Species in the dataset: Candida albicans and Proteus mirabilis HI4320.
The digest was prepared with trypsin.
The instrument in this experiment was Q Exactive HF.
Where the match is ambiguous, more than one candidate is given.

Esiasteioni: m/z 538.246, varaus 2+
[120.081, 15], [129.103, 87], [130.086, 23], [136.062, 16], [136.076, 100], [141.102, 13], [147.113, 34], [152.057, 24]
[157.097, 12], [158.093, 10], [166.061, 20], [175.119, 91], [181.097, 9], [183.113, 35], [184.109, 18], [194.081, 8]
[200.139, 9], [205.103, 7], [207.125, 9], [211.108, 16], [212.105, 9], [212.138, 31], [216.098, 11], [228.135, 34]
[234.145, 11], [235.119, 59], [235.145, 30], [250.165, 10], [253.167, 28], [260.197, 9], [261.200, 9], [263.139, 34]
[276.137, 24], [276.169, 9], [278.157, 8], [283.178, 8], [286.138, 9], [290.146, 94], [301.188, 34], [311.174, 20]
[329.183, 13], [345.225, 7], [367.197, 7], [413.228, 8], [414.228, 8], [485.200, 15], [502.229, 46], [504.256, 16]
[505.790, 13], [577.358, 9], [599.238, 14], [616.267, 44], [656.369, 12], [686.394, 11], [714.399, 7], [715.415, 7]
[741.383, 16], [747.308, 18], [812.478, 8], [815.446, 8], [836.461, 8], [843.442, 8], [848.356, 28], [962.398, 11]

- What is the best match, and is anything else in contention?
  LNTMNPDDR (prob. 99%)

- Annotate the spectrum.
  {"y1-NH3": 158.093, "y1": 175.119, "a2": 200.139, "b2-NH3": 211.108, "b2": 228.135, "y2": 290.146, "a3": 301.188, "b3-H2O": 311.174, "b3": 329.183, "y4-NH3": 485.200, "y4": 502.229, "y5-NH3": 599.238, "y5": 616.267, "y6": 747.308, "y7": 848.356, "y8": 962.398}

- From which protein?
  Probable Fe(2+)-trafficking protein (PMI0325, B4EUQ7, Proteus mirabilis), residues 55 to 63.